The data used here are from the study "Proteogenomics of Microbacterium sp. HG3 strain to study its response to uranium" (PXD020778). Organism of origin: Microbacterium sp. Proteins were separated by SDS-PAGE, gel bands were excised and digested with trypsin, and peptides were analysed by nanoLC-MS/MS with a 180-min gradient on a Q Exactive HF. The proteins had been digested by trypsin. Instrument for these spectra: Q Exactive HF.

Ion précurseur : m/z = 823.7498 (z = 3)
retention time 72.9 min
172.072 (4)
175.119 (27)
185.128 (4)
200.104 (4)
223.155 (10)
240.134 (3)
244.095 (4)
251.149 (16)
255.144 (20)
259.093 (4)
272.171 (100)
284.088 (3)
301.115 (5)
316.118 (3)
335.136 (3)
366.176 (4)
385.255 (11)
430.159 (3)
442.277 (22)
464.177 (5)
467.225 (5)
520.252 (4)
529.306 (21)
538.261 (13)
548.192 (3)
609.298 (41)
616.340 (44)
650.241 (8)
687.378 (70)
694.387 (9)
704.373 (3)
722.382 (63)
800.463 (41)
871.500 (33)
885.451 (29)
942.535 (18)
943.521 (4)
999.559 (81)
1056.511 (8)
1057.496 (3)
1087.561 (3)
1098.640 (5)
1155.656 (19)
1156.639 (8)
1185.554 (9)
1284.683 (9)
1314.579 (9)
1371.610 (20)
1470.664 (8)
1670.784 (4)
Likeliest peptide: HIDTAAIYGNEEGVGAAIASSGIPR (0.99)
Modifications: none | Elemental formula: C106H169N31O37 | Monoisotopic mass: 2468.2296 Da | Precursor mass error: -0.8 ppm | Explained intensity: 92% | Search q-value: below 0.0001 | Neutral mass: 2468.228 Da | Stretches of unproven order: H1-I2, G9-N10
Peak labels:
* 175.12 = y(1)
* 272.17 = y(2)
* 385.26 = y(3)
* 442.28 = y(4)
* 529.31 = y(5)
* 616.34 = y(6)
* 687.38 = y(7)
* 800.46 = y(8)
* 871.50 = y(9)
* 942.54 = y(10)
* 999.56 = y(11)
* 1155.66 = y(13)
* 1284.68 = y(14)
* 251.15 = b(2)
* 366.18 = b(3)
* 467.23 = b(4)
* 538.26 = b(5)
* 609.30 = b(6)
* 722.38 = b(7)
* 885.45 = b(8)
* 1056.51 = b(10)
* 1185.55 = b(11)
* 1371.61 = b(13)
* 255.14 = y(2)-NH3
* 520.25 = b(5)-H2O
* 704.37 = b(7)-H2O
* 223.16 = a(2)
* 694.39 = a(7)
* 172.07 = int(GN)
* 185.13 = int(AI)
* 200.10 = int(GAA)
* 259.09 = int(EE)
* 301.12 = int(GNE)
* 335.14 = int(YGN)
* 430.16 = int(GNEE)
* 464.18 = int(YGNE)